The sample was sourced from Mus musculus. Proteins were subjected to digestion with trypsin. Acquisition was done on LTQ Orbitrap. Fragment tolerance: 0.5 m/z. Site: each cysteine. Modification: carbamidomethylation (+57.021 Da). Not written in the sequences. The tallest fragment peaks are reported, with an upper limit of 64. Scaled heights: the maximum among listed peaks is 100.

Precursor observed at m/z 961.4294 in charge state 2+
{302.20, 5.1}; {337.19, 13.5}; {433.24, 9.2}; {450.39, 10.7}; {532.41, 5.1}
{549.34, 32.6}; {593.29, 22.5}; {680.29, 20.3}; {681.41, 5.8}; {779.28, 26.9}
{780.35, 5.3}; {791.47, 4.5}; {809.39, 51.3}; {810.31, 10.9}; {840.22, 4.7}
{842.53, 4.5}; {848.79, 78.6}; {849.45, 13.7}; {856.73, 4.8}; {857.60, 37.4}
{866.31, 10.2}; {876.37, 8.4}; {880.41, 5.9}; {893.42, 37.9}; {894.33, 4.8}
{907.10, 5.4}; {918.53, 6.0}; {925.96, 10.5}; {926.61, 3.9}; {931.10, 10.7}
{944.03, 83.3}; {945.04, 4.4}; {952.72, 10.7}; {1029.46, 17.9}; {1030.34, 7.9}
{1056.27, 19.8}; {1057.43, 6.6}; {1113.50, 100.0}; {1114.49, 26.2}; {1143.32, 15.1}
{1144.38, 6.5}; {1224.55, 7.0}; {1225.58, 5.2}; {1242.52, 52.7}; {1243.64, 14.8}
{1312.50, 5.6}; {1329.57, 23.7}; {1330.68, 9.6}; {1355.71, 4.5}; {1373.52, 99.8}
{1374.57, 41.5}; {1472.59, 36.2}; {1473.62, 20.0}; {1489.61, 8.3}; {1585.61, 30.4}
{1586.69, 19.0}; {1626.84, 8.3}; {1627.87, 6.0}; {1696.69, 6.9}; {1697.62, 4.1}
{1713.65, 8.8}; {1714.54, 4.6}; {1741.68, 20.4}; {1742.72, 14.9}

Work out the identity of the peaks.
593.29 y4, 779.28 y5, 893.42 y6, 1056.27 y7, 1113.50 y8, 1242.52 y9, 1373.52 y10, 1472.59 y11, 1585.61 y12, 1713.65 y13, 857.60 y13 2+, 925.96 y14 2+, 337.19 b3, 450.39 b4, 549.34 b5, 680.29 b6, 809.39 b7, 866.31 b8, 1029.46 b9, 1329.57 b11, 1489.61 b12, 1626.84 b13, 1741.68 b14, 876.37 y6-NH3, 1224.55 y9-H2O, 1696.69 y13-NH3, 532.41 b5-NH3, 791.47 b7-H2O, 849.45 b8-NH3, 1312.50 b11-NH3, 433.24 y3 or b4-NH3, 952.72 prec-H2O 2+, 681.41 b6 isotope, 780.35 y5 isotope, 810.31 b7 isotope, 894.33 y6 isotope, 1030.34 b9 isotope, 1057.43 y7 isotope, 1114.49 y8 isotope, 1225.58 y9-H2O isotope, 1243.64 y9 isotope, 1330.68 b11 isotope, 1374.57 y10 isotope, 1473.62 y11 isotope, 1586.69 y12 isotope, 1627.87 b13 isotope, 1697.62 y13-NH3 isotope, 1714.54 y13 isotope, 1742.72 b14 isotope

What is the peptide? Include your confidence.
1) AHQLVMEGYNWCHDR(+6.02) - 99%

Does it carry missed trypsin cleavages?
It has none.

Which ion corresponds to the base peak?
Identity of m/z 1113.50: y8 - the last 8 residues (GYNWCHDR), charge 1+.